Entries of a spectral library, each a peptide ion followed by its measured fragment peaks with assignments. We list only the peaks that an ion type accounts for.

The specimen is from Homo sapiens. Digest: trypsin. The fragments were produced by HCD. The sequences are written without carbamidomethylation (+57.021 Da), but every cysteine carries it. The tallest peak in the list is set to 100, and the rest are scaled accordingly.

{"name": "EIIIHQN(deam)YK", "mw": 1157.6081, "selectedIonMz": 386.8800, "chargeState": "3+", "mz_values": [110.072, 129.103, 130.087, 136.076, 147.113, 215.140, 225.124, 292.166, 310.177, 345.665, 364.235, 379.209, 381.153, 407.157, 425.205, 494.236, 535.252, 536.237, 544.217, 553.263, 690.322, 803.407], "intensity_values": [23, 69, 18, 11, 34, 15, 4, 16, 100, 12, 13, 6, 62, 5, 6, 26, 9, 13, 7, 14, 39, 6], "ann": ["immonium H", "y(1)-H2O", "y(1)-NH3", "immonium Y", "y(1)", "a(2)", "b(2)-H2O", "y(2)-H2O", "y(2)", "y(5)^2", "IIH internal", "IHQ internal", "HQN(deam) internal", "QN(deam)Y internal", "y(3)", "IHQN(deam) internal", "y(4)-H2O", "y(4)-NH3", "HQN(deam)Y internal", "y(4)", "y(5)", "y(6)"]}
Probability correct: 90%